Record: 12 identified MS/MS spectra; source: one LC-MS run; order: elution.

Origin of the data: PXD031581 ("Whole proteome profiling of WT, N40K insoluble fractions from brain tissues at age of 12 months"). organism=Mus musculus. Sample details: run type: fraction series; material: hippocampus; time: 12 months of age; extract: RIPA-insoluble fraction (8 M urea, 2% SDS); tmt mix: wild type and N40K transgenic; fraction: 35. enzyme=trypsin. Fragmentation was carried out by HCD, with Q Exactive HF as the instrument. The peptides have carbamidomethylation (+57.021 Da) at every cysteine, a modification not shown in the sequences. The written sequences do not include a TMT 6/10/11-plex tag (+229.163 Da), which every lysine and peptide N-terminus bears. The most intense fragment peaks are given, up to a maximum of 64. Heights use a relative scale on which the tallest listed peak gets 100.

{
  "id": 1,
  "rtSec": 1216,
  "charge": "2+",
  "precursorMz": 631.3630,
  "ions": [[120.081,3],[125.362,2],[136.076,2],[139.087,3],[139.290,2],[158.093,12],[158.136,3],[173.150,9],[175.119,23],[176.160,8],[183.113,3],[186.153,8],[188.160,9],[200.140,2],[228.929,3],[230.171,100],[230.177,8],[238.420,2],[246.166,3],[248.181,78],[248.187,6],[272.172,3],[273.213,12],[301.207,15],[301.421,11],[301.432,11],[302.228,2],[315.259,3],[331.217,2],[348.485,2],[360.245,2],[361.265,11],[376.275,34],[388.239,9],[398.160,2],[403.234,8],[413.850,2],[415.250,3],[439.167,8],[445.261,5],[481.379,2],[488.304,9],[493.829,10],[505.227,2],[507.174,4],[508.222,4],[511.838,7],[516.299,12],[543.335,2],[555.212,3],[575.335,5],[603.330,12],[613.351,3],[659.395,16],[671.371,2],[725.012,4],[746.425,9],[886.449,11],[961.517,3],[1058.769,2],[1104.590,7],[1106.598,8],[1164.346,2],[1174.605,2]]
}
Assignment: ASGASPADK (0.99)
Molecular formula: C48[13C]8H94N12[15N]2O18
Theoretical neutral mass: 1260.7080 Da
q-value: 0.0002
Order not fixed by the main ion series: P6-D8
Explained peaks: y1 = 376.275; y4 = 659.395; y5 = 746.425; y8 = 961.517; b1 = 301.207; b2 = 388.239; b3 = 445.261; b4 = 516.299; b5 = 603.330; b8 = 886.449; a1 = 273.213; a2 = 360.245; a4 = 488.304; a5 = 575.335; whole tag = 230.171

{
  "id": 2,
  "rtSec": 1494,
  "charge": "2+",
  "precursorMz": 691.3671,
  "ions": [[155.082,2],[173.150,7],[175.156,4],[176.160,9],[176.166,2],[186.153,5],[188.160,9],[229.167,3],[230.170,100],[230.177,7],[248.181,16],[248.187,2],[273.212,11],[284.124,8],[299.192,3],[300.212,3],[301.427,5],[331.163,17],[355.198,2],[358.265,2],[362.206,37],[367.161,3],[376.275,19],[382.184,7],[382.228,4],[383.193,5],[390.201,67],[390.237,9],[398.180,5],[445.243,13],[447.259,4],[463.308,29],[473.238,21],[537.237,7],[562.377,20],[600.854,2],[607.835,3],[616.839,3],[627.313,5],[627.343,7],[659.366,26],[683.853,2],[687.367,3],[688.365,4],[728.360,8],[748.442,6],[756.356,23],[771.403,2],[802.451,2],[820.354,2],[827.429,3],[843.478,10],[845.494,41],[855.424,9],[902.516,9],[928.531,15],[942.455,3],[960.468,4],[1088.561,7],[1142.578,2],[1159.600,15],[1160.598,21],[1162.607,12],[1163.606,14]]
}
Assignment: CM[+15.9949]PGEVSK (0.99)
Molecular formula: C52[13C]8H102N12[15N]2O18S2
Theoretical neutral mass: 1380.7147 Da
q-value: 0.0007
Order not fixed by the main ion series: G4-E5
Explained peaks: y1 = 376.275; y2 = 463.308; y3 = 562.377; y5 = 748.442; y6 = 845.494; b1 = 390.201; b2 = 537.237; b5 = 820.354; y1-H2O = 358.265; y7-CH4SO = 928.531; b2-CH4SO = 473.238; b4-CH4SO = 627.313; b5-CH4SO = 756.356; b6-CH4SO = 855.424; b7-CH4SO = 942.455; a1 = 362.206; prec-CH4SO++ = 659.366; int PGE = 284.124; int PGEV = 383.193; whole tag = 230.170

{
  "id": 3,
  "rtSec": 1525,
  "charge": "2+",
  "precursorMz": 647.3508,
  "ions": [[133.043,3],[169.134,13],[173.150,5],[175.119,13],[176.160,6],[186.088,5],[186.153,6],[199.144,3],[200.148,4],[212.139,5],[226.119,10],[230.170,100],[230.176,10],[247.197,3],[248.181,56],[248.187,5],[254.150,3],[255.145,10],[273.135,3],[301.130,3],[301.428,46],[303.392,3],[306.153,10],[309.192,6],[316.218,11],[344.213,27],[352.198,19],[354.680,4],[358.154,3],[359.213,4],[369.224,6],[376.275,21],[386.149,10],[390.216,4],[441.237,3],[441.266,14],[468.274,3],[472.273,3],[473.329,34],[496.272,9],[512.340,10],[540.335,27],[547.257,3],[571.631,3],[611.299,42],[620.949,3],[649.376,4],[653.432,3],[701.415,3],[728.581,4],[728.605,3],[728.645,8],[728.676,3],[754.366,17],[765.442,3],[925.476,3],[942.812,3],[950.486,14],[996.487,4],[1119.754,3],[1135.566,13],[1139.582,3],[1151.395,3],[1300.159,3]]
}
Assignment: NPVPQCPPR (0.99)
Molecular formula: C53[13C]4H93N16[15N]O15S
Theoretical neutral mass: 1292.6862 Da
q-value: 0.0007
Order not fixed by the main ion series: P4-Q5
Explained peaks: y1 = 175.119; y3 = 369.224; y6 = 754.366; y8 = 950.486; b1 = 344.213; b2 = 441.266; b3 = 540.335; b5 = 765.442; b6 = 925.476; y2-NH3 = 255.145; y3-NH3 = 352.198; a1 = 316.218; a3 = 512.340; int PQC = 386.149; Imm-C(cam) = 133.043; whole tag = 230.170

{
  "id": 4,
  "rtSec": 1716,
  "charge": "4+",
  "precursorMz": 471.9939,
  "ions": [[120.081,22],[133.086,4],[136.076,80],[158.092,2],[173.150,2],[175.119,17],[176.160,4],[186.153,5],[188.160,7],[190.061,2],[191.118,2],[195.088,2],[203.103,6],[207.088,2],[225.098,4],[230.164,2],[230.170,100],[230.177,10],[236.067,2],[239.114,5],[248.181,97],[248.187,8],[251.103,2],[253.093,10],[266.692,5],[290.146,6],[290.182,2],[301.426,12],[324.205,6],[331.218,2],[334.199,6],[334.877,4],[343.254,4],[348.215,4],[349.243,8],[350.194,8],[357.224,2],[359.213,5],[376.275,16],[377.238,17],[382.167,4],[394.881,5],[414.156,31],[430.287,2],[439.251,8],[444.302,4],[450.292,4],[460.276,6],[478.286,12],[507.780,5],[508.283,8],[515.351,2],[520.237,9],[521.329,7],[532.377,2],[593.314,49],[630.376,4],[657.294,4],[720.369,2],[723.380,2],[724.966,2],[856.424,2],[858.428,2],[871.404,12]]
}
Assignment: FTDYDHTEDRK (0.99)
Molecular formula: C77[13C]8H127N19[15N]2O27
Theoretical neutral mass: 1883.9419 Da
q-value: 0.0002
Order not fixed by the main ion series: Y4-D5, T7-E8
Explained peaks: y1 = 376.275; y2 = 532.377; y2++ = 266.692; y3++ = 324.205; y5++ = 439.251; y6++ = 507.780; b1 = 377.238; b2 = 478.286; b3 = 593.314; b5 = 871.404; y2-NH3 = 515.351; y3-NH3 = 630.376; b2-H2O = 460.276; a1 = 349.243; a2 = 450.292; Imm-F = 120.081; Imm-Y = 136.076; whole tag = 230.170

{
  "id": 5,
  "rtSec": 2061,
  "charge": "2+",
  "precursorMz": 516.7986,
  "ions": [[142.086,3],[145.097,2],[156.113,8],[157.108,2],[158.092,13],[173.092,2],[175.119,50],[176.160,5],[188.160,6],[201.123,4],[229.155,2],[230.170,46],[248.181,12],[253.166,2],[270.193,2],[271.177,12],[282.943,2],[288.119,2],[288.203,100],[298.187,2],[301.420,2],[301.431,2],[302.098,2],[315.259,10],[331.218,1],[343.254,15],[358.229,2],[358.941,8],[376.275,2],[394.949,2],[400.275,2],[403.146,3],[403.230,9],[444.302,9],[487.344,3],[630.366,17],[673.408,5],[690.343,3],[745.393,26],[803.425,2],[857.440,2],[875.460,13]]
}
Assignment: LTADDLR (0.95)
Molecular formula: C41[13C]4H78N11[15N]O15
Theoretical neutral mass: 1031.5814 Da
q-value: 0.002
Order not fixed by the main ion series: A3-D4
Explained peaks: y1 = 175.119; y2 = 288.203; y3 = 403.230; y6 = 690.343; b1 = 343.254; b2 = 444.302; b4 = 630.366; b5 = 745.393; y1-H2O = 157.108; y1-NH3 = 158.092; y2-H2O = 270.193; y2-NH3 = 271.177; a1 = 315.259; a3 = 487.344; int TA-CO = 145.097; int TA = 173.092; int TAD = 288.119; int ADD = 302.098; int TADD = 403.146; whole tag = 230.170

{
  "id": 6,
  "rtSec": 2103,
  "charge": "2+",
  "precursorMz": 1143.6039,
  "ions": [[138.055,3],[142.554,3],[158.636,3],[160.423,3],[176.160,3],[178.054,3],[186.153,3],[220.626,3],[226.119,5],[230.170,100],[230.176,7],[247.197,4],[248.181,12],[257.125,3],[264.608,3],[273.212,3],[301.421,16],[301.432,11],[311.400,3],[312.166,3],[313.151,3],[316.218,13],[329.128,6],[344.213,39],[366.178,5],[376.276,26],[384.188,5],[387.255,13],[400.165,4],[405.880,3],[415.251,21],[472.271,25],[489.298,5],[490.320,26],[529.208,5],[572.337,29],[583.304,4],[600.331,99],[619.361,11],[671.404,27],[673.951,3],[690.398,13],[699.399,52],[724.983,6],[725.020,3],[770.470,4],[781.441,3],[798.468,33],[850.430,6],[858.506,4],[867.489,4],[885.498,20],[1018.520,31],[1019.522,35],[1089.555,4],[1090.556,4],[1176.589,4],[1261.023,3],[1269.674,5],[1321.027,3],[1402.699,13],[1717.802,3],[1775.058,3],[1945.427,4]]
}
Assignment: NAGQVVSPQSAPACAENK (0.99)
Molecular formula: C90[13C]8H162N26[15N]2O32S
Theoretical neutral mass: 2285.1840 Da
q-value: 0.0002
Order not fixed by the main ion series: P8-Q9, P12-A13
Explained peaks: y1 = 376.276; y2 = 490.320; y3 = 619.361; y4 = 690.398; y5 = 850.430; y7 = 1018.520; y8 = 1089.555; y9 = 1176.589; b1 = 344.213; b2 = 415.251; b3 = 472.271; b4 = 600.331; b5 = 699.399; b6 = 798.468; b7 = 885.498; b4-NH3 = 583.304; b6-NH3 = 781.441; b7-H2O = 867.489; a1 = 316.218; a2 = 387.255; a4 = 572.337; a5 = 671.404; a6 = 770.470; int PQ = 226.119; int AGQ = 257.125; int SPQ = 313.151; int PAC = 329.128; int PQSA = 384.188; int APAC = 400.165; int PACAE = 529.208; whole tag = 230.170; y7 M+1 = 1019.522; y8 M+1 = 1090.556

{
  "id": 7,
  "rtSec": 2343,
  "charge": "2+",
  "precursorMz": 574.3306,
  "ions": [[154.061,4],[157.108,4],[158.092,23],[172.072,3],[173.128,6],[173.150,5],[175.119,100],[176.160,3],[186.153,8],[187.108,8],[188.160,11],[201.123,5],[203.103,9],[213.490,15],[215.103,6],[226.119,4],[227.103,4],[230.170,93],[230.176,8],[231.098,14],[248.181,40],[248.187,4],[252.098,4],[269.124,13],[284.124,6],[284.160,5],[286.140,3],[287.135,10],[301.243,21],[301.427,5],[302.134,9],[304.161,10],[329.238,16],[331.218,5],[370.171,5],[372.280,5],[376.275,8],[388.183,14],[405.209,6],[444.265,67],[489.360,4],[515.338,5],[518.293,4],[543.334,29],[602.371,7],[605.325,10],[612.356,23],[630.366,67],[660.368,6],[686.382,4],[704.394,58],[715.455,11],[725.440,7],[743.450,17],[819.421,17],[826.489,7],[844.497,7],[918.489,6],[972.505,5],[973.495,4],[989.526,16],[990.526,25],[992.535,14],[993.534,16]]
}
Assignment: VDVSLTER (0.99)
Molecular formula: C46[13C]4H87N12[15N]O17
Theoretical neutral mass: 1146.6447 Da
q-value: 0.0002
Order not fixed by the main ion series: none
Explained peaks: y1 = 175.119; y2 = 304.161; y3 = 405.209; y4 = 518.293; y5 = 605.325; y6 = 704.394; y7 = 819.421; b1 = 329.238; b2 = 444.265; b3 = 543.334; b4 = 630.366; b5 = 743.450; b6 = 844.497; y1-H2O = 157.108; y1-NH3 = 158.092; y2-NH3 = 287.135; y3-NH3 = 388.183; y6-H2O = 686.382; b4-H2O = 612.356; b5-H2O = 725.440; b6-H2O = 826.489; a1 = 301.243; a3 = 515.338; a4 = 602.371; a5 = 715.455; int SL-CO = 173.128; int VS = 187.108; int SL = 201.123; int TE-CO = 203.103; int DV = 215.103; int TE = 231.098; int DVS-H2O = 284.124; int DVS = 302.134; whole tag = 230.170

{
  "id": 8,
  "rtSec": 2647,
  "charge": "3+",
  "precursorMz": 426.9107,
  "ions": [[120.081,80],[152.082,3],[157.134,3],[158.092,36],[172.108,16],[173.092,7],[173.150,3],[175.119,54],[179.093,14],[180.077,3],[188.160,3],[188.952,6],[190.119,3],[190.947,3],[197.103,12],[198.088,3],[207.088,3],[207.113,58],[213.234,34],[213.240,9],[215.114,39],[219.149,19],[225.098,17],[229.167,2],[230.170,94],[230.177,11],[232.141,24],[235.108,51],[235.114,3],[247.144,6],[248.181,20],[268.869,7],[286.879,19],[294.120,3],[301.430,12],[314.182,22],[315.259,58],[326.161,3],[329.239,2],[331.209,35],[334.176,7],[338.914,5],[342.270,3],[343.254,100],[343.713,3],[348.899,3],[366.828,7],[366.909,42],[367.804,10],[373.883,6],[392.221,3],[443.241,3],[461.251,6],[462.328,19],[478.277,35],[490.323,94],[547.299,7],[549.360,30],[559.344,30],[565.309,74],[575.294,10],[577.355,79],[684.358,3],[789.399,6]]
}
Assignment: IFSHSFVGR (0.99)
Molecular formula: C57[13C]4H92N15[15N]O14
Theoretical neutral mass: 1277.7083 Da
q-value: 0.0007
Order not fixed by the main ion series: none
Explained peaks: y1 = 175.119; y2 = 232.141; y3 = 331.209; y4 = 478.277; y5 = 565.309; y7 = 789.399; b1 = 343.254; b2 = 490.323; b3 = 577.355; y1-NH3 = 158.092; y2-NH3 = 215.114; y3-NH3 = 314.182; y4-NH3 = 461.251; y5-H2O = 547.299; y6-H2O = 684.358; b3-H2O = 559.344; b5-H2O++ = 392.221; a1 = 315.259; a2 = 462.328; a3 = 549.360; int SH-CO = 197.103; int SH-H2O = 207.088; int FS-CO = 207.113; int FV-CO = 219.149; int SH = 225.098; int FS = 235.108; int FV = 247.144; int SFV = 334.176; Imm-F = 120.081; whole tag = 230.170

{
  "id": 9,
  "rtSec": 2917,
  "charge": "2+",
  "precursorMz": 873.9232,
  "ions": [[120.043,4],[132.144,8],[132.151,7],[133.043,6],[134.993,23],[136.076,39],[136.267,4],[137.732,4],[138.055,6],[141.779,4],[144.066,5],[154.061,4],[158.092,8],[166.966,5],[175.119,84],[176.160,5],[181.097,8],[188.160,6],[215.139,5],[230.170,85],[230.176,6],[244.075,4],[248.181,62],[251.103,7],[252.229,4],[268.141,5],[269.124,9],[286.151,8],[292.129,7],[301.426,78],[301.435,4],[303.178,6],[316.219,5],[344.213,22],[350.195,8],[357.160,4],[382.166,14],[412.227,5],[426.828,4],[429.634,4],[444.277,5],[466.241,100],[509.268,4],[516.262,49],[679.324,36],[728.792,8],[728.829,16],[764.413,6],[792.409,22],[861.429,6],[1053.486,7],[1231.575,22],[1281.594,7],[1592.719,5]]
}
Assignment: NGDYLCTLDYQR (0.99)
Molecular formula: C72[13C]4H116N19[15N]O25S
Theoretical neutral mass: 1745.8246 Da
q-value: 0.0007
Order not fixed by the main ion series: G2-D3, C6-T7, L8-D9
Explained peaks: y1 = 175.119; y2 = 303.178; y3 = 466.241; y9 = 1231.575; b1 = 344.213; b3 = 516.262; b4 = 679.324; b5 = 792.409; b7 = 1053.486; b9 = 1281.594; y1-NH3 = 158.092; y2-NH3 = 286.151; a1 = 316.219; a5 = 764.413; int TL = 215.139; int YQ = 292.129; Imm-C(cam) = 133.043; Imm-Y = 136.076; whole tag = 230.170

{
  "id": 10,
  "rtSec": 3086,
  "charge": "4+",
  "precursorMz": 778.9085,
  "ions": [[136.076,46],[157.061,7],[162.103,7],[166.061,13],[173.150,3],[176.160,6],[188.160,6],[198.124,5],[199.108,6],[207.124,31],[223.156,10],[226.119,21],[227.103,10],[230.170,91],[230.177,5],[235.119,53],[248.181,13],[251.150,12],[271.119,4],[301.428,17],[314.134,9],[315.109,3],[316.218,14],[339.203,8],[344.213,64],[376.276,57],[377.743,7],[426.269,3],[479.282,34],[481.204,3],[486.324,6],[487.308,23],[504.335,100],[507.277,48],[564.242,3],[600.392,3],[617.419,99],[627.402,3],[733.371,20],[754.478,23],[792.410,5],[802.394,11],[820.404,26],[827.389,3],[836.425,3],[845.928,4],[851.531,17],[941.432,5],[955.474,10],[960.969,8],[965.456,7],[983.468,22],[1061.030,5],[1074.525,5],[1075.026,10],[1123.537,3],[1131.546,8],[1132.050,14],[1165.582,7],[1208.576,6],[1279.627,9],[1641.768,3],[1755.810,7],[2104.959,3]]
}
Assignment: NYPESYPQLPRDETVENPHLQK (0.99)
Molecular formula: C133[13C]8H216N34[15N]2O43
Theoretical neutral mass: 3111.6031 Da
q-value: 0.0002
Order not fixed by the main ion series: P3-E4, P7-Q8, L9-E16
Explained peaks: y1 = 376.276; y2 = 504.335; y3 = 617.419; y4 = 754.478; y4++ = 377.743; y5 = 851.531; y5++ = 426.269; b1 = 344.213; b2 = 507.277; b4 = 733.371; b5 = 820.404; b6 = 983.468; b8 = 1208.576; b16++ = 1074.525; b17++ = 1131.546; y2-H2O = 486.324; y2-NH3 = 487.308; y3-NH3 = 600.392; b5-H2O = 802.394; b6-H2O = 965.456; b12-H2O++ = 836.425; a1 = 316.218; a2 = 479.282; a5 = 792.410; a6 = 955.474; int PQ-CO = 198.124; int PE-CO = 199.108; int PH-CO = 207.124; int HL-CO = 223.156; int PQ = 226.119; int PE = 227.103; int PH = 235.119; int HL = 251.150; int PES = 314.134; int PQL = 339.203; Imm-Y = 136.076; whole tag = 230.170; b16++ M+1 = 1075.026; b17++ M+1 = 1132.050

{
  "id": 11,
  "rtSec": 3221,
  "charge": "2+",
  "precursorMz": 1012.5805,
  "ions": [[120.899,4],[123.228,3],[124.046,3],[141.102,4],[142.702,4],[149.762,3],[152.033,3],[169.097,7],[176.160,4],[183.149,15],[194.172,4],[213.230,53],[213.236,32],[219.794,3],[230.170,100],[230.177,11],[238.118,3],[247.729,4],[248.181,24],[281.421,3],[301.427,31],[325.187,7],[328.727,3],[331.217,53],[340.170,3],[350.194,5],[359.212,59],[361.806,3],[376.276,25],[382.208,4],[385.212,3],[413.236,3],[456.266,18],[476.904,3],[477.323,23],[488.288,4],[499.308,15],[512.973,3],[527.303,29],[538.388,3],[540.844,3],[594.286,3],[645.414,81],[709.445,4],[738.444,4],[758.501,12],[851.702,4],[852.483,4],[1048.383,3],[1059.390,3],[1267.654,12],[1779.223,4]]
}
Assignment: EPAPLNGSAAELPATK (0.90)
Molecular formula: C84[13C]8H152N20[15N]2O28
Theoretical neutral mass: 2023.1356 Da
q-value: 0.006
Order not fixed by the main ion series: P4-E11, P13-A14
Explained peaks: y1 = 376.276; y2 = 477.323; y4 = 645.414; y5 = 758.501; b1 = 359.212; b2 = 456.266; b3 = 527.303; a1 = 331.217; a3 = 499.308; int PA-CO = 141.102; int PA = 169.097; int PLN = 325.187; int PLNG = 382.208; whole tag = 230.170

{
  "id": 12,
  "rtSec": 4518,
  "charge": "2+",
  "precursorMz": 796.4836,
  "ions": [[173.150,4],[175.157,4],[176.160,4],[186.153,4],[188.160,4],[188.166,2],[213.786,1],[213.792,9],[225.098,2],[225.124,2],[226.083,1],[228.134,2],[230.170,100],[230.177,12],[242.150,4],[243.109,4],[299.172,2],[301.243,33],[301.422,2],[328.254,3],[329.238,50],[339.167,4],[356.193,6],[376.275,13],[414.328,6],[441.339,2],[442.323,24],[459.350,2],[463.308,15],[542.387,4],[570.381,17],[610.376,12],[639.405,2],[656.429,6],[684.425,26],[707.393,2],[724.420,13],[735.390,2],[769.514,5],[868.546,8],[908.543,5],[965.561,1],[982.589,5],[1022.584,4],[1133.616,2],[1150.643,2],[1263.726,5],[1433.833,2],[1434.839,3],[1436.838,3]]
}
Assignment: VIQNLANFSK (0.99)
Molecular formula: C67[13C]8H124N16[15N]2O19
Theoretical neutral mass: 1590.9499 Da
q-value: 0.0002
Order not fixed by the main ion series: L5-A6
Explained peaks: y1 = 376.275; y2 = 463.308; y3 = 610.376; y4 = 724.420; y6 = 908.543; y7 = 1022.584; y8 = 1150.643; y9 = 1263.726; b1 = 329.238; b2 = 442.323; b3 = 570.381; b4 = 684.425; b6 = 868.546; b7 = 982.589; y4-NH3 = 707.393; y8-NH3 = 1133.616; b7-NH3 = 965.561; a1 = 301.243; a2 = 414.328; a3 = 542.387; a4 = 656.429; int NL = 228.134; int IQ = 242.150; int QN = 243.109; int NLA = 299.172; int IQN = 356.193; whole tag = 230.170